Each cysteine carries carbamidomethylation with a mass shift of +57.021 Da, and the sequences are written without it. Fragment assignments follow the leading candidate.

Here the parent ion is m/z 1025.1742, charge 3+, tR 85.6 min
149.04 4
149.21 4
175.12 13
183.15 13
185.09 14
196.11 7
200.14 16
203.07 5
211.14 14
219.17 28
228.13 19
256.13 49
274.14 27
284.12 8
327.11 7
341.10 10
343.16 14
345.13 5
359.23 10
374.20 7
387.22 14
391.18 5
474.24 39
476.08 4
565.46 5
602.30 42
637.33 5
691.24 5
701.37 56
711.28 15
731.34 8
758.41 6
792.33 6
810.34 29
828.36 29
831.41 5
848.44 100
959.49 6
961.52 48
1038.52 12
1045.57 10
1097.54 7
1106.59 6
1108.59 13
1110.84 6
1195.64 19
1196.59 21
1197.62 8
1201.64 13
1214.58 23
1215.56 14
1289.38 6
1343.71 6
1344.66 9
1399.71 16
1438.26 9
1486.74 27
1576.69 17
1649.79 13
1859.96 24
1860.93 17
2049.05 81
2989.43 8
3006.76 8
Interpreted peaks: 175.12 [y1]; 474.24 [y4]; 602.30 [y5]; 701.37 [y6]; 848.44 [y7]; 961.52 [y8]; 1108.59 [y9]; 1399.71 [y12]; 1486.74 [y13]; 1859.96 [y16]; 274.14 [b3]; 387.22 [b4]; 731.34 [b7]; 1214.58 [b12]; 831.41 [y7-NH3]; 185.09 [b2-H2O]; 256.13 [b3-H2O]; 359.23 [a4]; 183.15 [internal IP-CO]; 200.14 [internal VQ-CO]; 211.14 [internal IP]; 228.13 [internal VQ]; 284.12 [internal PEG]
Call: TTAIPSCPEGTVPLYSGFSFLFVQGNQR
Estimated confidence: 0.99
Modified residues: only the fixed ones
Formula: C139H209N35O42S
Precursor error: -0.2 ppm
Backbone bonds with an ion: 13 of 27
Species: Homo sapiens
Measured neutral mass: 3072.501 Da
Cleavage: one end was not made by the enzyme
Stretches of unproven order: T1-A3, P5-C7, P8-V12, P13-Y15, G17-S19, G25-Q27

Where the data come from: Source species: Homo sapiens. Sample details: material: laser-microdissected glomeruli (FFPE kidney biopsy); clinical group: C3 glomerulonephritis. Protease used: trypsin.